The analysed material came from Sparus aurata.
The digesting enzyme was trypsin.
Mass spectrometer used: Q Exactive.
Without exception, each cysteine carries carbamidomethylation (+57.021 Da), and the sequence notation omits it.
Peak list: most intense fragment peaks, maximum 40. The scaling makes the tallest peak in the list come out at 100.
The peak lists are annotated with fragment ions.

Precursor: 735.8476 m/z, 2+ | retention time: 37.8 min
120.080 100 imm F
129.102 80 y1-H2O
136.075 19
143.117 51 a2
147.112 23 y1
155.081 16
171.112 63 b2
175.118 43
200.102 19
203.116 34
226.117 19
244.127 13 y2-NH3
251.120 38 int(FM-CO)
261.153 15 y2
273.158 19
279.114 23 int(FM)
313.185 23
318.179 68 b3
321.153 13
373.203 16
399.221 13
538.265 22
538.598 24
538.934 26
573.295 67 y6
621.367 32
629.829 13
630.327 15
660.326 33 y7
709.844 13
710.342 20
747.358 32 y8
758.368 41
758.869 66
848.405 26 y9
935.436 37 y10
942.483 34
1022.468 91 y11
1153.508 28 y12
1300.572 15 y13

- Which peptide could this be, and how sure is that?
  AVFMSSTSSPSGANK 99%

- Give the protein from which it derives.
  E3 UFM1-protein ligase 1 (UFL1, A0A671U920), residues 524 to 538.

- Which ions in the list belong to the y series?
  y1, y2, y6, y7, y8, y9, y10, y11, y12 and y13.